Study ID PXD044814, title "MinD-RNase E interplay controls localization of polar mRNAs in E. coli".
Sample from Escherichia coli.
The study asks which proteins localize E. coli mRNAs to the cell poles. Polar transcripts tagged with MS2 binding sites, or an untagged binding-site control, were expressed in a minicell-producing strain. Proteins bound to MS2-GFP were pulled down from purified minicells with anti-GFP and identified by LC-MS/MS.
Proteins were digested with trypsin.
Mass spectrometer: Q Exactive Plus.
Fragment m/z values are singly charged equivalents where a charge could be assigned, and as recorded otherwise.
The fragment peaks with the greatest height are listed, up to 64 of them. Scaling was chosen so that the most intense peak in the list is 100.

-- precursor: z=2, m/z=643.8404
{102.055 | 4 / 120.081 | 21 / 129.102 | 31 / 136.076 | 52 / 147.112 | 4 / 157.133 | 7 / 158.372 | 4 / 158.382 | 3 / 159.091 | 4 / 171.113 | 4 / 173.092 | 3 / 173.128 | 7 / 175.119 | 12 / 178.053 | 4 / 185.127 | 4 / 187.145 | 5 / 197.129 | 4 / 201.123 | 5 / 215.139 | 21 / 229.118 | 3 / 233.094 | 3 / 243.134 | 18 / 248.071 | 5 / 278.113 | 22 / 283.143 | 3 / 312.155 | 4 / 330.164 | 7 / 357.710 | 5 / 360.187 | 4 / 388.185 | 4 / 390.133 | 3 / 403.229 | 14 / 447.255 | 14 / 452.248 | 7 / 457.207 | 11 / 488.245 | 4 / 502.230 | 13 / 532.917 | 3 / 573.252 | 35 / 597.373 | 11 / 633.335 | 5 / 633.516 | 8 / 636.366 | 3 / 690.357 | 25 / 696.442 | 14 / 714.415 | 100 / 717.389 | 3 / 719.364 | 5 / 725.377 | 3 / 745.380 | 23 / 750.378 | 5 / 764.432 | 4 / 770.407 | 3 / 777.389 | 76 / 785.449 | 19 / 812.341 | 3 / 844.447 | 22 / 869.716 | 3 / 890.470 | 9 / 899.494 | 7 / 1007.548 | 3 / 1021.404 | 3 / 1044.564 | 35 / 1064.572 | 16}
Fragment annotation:
m/z 714.415: y6
m/z 136.076: Imm-Y
m/z 785.449: y7
m/z 403.229: y3
m/z 502.230: b4
m/z 175.119: y1
m/z 899.494: y8
m/z 357.710: y6++
m/z 197.129: a2
m/z 102.055: Imm-E
m/z 360.187: a3
m/z 388.185: b3
Proposed peptide: [-17.0265]-QLYNAPTIVER (prob. 99%)
Modified residues: cyclisation to pyroglutamate on the N-terminus; Chemical formula: C58H91N15O18; Theoretical neutral mass: 1285.6667 Da; Error: -0.3 ppm; Intensity explained: 30%; Backbone bonds with an ion: 5 of 10; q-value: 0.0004; Species: Escherichia coli; Observed mass: 1285.666 Da